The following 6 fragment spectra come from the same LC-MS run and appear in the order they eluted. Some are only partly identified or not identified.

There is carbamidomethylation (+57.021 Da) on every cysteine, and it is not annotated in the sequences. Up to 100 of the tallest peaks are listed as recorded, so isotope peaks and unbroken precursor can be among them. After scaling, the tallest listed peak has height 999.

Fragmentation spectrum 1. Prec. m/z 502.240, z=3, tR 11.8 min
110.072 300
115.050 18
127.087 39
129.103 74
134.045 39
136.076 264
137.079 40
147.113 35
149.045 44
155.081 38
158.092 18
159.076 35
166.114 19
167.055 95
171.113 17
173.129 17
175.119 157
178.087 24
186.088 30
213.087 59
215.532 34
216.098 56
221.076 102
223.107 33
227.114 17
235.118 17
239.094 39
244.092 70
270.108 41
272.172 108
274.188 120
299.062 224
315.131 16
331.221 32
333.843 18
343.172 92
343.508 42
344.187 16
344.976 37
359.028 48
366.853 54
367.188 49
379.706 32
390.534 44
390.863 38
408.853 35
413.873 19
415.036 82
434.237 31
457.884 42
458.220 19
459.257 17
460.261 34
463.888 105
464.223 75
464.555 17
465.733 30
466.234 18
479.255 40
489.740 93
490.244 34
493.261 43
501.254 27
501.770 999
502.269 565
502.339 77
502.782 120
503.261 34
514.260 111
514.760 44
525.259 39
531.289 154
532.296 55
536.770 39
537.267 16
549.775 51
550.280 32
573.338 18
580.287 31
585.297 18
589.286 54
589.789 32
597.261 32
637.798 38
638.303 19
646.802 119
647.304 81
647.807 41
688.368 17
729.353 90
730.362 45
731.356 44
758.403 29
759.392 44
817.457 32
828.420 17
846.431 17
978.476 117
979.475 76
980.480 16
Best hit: GGPN[Deamidated]GAAPQRPHAASD via the M+1 peak, probability 0.70; else anything else, probability 0.30
Observed mass: 1503.698 Da (M+1 peak)
Explained peaks: [(134.05, "y1 +D"), (221.08, "y2 +S"), (597.26, "y6"), (978.48, "y9 +PQR"), (489.74, "y9(2+)"), (525.26, "y10(2+) +A"), (589.29, "y12(2+) +GA"), (646.80, "y13(2+) +N[Deamidated]"), (463.89, "y14(3+) +P"), (115.05, "b2 +GG"), (580.29, "y12-H2O(2+)"), (637.80, "y13-H2O(2+)"), (244.09, "int N[Deamidated]GA"), (270.11, "int GPN[Deamidated]"), (315.13, "int N[Deamidated]GAA"), (464.22, "int PHAAS"), (110.07, "Imm-H"), (490.24, "y9(2+) iso1"), (589.79, "y12(2+) iso1"), (638.30, "y13-H2O(2+) iso1"), (647.30, "y13(2+) iso1"), (647.81, "y13(2+) iso2"), (979.48, "y9 iso1"), (980.48, "y9 iso2")]

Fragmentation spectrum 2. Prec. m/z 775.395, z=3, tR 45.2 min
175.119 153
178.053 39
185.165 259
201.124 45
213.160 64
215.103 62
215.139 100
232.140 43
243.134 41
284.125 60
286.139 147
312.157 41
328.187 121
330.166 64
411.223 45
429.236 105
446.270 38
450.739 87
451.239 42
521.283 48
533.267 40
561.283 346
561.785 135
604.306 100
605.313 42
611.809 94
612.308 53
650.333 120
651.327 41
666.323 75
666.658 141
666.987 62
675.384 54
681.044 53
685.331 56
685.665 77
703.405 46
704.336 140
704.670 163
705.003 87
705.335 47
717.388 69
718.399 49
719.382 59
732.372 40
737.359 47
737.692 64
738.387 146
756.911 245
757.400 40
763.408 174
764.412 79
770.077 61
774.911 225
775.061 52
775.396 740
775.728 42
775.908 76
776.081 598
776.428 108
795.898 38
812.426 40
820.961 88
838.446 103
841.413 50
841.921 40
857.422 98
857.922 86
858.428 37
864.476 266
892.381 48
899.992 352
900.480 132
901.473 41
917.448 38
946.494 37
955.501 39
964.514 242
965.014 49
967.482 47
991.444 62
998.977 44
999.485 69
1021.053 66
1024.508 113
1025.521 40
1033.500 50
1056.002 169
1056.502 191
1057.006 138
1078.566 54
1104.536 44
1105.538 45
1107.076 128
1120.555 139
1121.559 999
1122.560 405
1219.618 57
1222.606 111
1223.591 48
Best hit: LVGGPGEHDELVGYHLEQAFR via the M+1 peak, probability 0.90
Theoretical neutral mass: 2322.1393 Da
Backbone bonds with an ion: 13 of 20
Observed mass: 2323.163 Da (M+1 peak)
Residues the ladder does not order: P5-E7, H8-E10, G13-Y14, Q18-F20
Explained peaks: [(175.12, "y1 +R"), (521.28, "y4 +QAF"), (650.33, "y5 +E"), (763.41, "y6 +L"), (900.48, "y7 +H"), (450.74, "y7(2+)"), (1120.56, "y9 +GY"), (1219.62, "y10 +V"), (857.42, "y14(2+)"), (998.98, "y17(2+) +PGE"), (685.33, "y18(3+) +G"), (1056.00, "y19(2+) +G"), (704.34, "y19(3+)"), (1105.54, "y20(2+) +V"), (737.36, "y20(3+)"), (213.16, "b2 +LV"), (991.44, "b10"), (1104.54, "b11 +L"), (185.17, "a2"), (284.13, "int PGE"), (451.24, "y7(2+) iso1"), (685.67, "y18(3+) iso1"), (704.67, "y19(3+) iso1"), (705.00, "y19(3+) iso2"), (705.34, "y19(3+) iso3"), (737.69, "y20(3+) iso1"), (764.41, "y6 iso1"), (857.92, "y14(2+) iso1"), (858.43, "y14(2+) iso2"), (999.49, "y17(2+) iso1"), (1056.50, "y19(2+) iso1"), (1057.01, "y19(2+) iso2"), (1121.56, "y9 iso1"), (1122.56, "y9 iso2")]

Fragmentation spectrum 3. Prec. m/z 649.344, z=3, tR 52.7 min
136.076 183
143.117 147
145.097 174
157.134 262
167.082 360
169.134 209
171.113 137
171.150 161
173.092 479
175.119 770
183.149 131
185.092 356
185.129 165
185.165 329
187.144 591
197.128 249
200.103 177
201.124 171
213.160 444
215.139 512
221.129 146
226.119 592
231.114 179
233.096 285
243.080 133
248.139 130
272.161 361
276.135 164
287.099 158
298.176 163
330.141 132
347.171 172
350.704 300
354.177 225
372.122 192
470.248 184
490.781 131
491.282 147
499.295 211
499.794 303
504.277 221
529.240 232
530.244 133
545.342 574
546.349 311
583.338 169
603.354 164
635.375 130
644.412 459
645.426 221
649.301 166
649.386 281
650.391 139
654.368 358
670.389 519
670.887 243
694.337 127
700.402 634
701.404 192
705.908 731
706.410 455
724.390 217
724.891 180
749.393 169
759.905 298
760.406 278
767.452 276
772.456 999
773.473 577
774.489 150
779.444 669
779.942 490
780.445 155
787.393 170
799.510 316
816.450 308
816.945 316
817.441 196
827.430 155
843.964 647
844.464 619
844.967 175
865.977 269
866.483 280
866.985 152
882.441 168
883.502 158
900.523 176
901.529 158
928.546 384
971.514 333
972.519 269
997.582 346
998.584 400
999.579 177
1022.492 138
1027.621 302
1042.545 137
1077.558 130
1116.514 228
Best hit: QFAQAVGMNPQQVSAVLR via the M+2 peak, probability 0.95
Theoretical neutral mass: 1943.0047 Da
Backbone bonds with an ion: 7 of 17
Observed mass: 1945.010 Da (M+2 peak)
Residues the ladder does not order: Q1-F2, Q4-N9, S14-L17
Explained peaks: [(175.12, "y1 +R"), (545.34, "y5"), (644.41, "y6 +V"), (900.52, "y8 +QQ"), (997.58, "y9 +P"), (499.30, "y9(2+)"), (276.14, "b2 +QF"), (347.17, "b3 +A"), (883.50, "y8-NH3"), (490.78, "y9-NH3(2+)"), (330.14, "b3-NH3"), (529.24, "b5-NH3"), (248.14, "a2"), (491.28, "y9-NH3(2+) iso1"), (499.79, "y9(2+) iso1"), (530.24, "b5-NH3 iso1"), (546.35, "y5 iso1"), (901.53, "y8 iso1"), (998.58, "y9 iso1"), (999.58, "y9 iso2")]

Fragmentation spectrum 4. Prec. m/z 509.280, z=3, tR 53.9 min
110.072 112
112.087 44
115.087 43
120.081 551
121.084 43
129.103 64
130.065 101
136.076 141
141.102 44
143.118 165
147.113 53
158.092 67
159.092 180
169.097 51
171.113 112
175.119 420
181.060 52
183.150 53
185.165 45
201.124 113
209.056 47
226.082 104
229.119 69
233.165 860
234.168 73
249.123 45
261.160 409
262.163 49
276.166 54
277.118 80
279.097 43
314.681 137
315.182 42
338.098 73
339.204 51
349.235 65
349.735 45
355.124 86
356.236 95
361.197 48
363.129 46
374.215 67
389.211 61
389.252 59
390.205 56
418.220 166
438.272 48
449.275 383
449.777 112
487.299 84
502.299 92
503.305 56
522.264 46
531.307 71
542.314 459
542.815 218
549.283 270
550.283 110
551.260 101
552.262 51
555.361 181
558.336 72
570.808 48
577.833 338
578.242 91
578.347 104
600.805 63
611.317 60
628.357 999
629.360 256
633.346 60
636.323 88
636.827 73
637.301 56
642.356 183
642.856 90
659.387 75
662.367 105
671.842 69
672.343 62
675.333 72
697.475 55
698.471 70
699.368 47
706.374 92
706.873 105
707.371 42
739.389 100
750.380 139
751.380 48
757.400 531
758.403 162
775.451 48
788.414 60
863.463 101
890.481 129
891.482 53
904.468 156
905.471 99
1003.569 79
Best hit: LGVDHLDILCLTR via the M+1 peak, probability 0.99
Theoretical neutral mass: 1523.8130 Da
Backbone bonds with an ion: 11 of 12
Observed mass: 1524.818 Da (M+1 peak)
Residues the ladder does not order: V3-D4
Explained peaks: [(175.12, "y1 +R"), (276.17, "y2 +T"), (389.25, "y3 +L"), (549.28, "y4 +C"), (662.37, "y5 +L"), (775.45, "y6 +I"), (890.48, "y7 +D"), (1003.57, "y8 +L"), (570.81, "y9(2+) +H"), (706.37, "y12(2+) +GVD"), (171.11, "b2 +LG"), (522.26, "b5 +VDH"), (750.38, "b7 +LD"), (863.46, "b8 +I"), (158.09, "y1-NH3"), (143.12, "a2"), (110.07, "Imm-H"), (112.09, "Imm-R-NH3"), (550.28, "y4 iso1"), (706.87, "y12(2+) iso1"), (707.37, "y12(2+) iso2"), (751.38, "b7 iso1"), (891.48, "y7 iso1")]

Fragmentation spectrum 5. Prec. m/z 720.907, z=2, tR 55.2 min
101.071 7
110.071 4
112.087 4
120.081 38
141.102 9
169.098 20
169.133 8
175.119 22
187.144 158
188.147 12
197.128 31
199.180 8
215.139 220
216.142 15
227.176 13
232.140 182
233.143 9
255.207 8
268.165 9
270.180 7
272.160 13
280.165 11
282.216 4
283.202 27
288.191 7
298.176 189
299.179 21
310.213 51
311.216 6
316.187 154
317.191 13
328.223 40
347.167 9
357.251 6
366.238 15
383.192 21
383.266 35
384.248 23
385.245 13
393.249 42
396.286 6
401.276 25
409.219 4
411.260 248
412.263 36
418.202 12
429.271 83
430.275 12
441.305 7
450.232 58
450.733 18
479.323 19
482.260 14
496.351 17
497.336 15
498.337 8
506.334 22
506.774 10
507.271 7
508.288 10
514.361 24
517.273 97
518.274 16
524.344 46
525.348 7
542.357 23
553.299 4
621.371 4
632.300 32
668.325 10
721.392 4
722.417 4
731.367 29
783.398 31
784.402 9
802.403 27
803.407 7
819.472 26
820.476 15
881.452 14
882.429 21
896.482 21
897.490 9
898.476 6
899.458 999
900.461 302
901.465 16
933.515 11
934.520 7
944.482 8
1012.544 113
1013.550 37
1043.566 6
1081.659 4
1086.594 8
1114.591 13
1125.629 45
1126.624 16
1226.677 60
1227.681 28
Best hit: TLTLLPAVDVADGR, probability 0.99
Theoretical neutral mass: 1439.7984 Da
Backbone bonds with an ion: 12 of 13
Observed mass: 1439.799 Da
Residues the ladder does not order: T1-L2
Explained peaks: [(175.12, "y1 +R"), (232.14, "y2 +G"), (347.17, "y3 +D"), (418.20, "y4 +A"), (517.27, "y5 +V"), (632.30, "y6 +D"), (731.37, "y7 +V"), (802.40, "y8 +A"), (899.46, "y9 +P"), (450.23, "y9(2+)"), (1012.54, "y10 +L"), (506.77, "y10(2+)"), (1125.63, "y11 +L"), (1226.68, "y12 +T"), (215.14, "b2 +TL"), (316.19, "b3 +T"), (429.27, "b4 +L"), (542.36, "b5 +L"), (881.45, "y9-H2O"), (882.43, "y9-NH3"), (197.13, "b2-H2O"), (298.18, "b3-H2O"), (411.26, "b4-H2O"), (524.34, "b5-H2O"), (187.14, "a2"), (288.19, "a3"), (401.28, "a4"), (514.36, "a5"), (141.10, "int PA-CO"), (169.10, "int PA"), (199.18, "int LL-CO"), (227.18, "int LL"), (268.17, "int PAV"), (310.21, "int LTL-H2O"), (328.22, "int LTL"), (383.19, "int PAVD"), (441.31, "int LTLL"), (482.26, "int PAVDV"), (553.30, "int PAVDVA"), (112.09, "Imm-R-NH3"), (188.15, "a2 iso1"), (216.14, "b2 iso1"), (233.14, "y2 iso1"), (299.18, "b3-H2O iso1"), (311.22, "int LTL-H2O iso1"), (317.19, "b3 iso1"), (412.26, "b4-H2O iso1"), (430.28, "b4 iso1"), (450.73, "y9(2+) iso1"), (507.27, "y10(2+) iso1"), (518.27, "y5 iso1"), (525.35, "b5-H2O iso1"), (803.41, "y8 iso1"), (900.46, "y9 iso1"), (901.47, "y9 iso2"), (1013.55, "y10 iso1"), (1126.62, "y11 iso1"), (1227.68, "y12 iso1")]

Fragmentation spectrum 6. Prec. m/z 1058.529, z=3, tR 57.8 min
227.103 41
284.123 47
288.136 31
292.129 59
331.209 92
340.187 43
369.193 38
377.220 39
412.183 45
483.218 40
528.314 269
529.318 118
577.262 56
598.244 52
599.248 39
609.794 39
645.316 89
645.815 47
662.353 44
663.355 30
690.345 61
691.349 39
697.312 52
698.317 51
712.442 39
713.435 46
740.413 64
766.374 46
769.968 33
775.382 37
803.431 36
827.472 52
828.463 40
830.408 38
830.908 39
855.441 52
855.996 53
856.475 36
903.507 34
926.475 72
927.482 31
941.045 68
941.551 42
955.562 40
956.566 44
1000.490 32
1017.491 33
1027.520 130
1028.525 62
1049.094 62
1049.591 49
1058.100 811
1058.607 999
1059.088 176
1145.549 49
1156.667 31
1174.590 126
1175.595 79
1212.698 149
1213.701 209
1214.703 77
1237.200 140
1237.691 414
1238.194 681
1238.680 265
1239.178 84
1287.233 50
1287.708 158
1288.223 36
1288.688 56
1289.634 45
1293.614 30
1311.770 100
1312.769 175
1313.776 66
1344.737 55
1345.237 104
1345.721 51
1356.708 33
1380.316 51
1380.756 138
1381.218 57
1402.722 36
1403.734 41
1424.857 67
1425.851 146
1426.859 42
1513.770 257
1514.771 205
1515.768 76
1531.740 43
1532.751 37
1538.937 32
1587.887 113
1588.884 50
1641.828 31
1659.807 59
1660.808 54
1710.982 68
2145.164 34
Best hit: WTVQPHGGHFAALEQPELFTADVTAFFR via the M+1 peak, probability 0.90
Theoretical neutral mass: 3171.5567 Da
Backbone bonds with an ion: 12 of 27
Observed mass: 3172.565 Da (M+1 peak)
Residues the ladder does not order: W1-T2, V3-H9, F10-A11, P16-L18, V23-R28
Explained peaks: [(740.41, "y6"), (855.44, "y7 +D"), (926.48, "y8 +A"), (1027.52, "y9 +T"), (1174.59, "y10 +F"), (1513.77, "y13 +PEL"), (1641.83, "y14 +Q"), (288.14, "b2 +WT"), (1000.49, "b9"), (609.79, "b11(2+) +FA"), (1289.63, "b12 +A"), (645.32, "b12(2+)"), (1402.72, "b13 +L"), (1531.74, "b14 +E"), (766.37, "b14(2+)"), (1659.81, "b15 +Q"), (830.41, "b15(2+)"), (369.19, "b3-H2O"), (340.19, "int PEL"), (645.82, "b12(2+) iso1"), (830.91, "b15(2+) iso1"), (927.48, "y8 iso1"), (1028.53, "y9 iso1"), (1175.60, "y10 iso1"), (1403.73, "b13 iso1"), (1514.77, "y13 iso1"), (1515.77, "y13 iso2"), (1532.75, "b14 iso1"), (1660.81, "b15 iso1")]

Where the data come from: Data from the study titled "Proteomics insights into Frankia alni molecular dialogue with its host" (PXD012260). The sample originates from Frankia alni ACN14a. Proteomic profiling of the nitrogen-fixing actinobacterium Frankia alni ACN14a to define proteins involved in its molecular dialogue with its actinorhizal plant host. The sample: strain: ACN14a. Enzymatic digestion was performed using trypsin. Mass spectrometer: Q Exactive.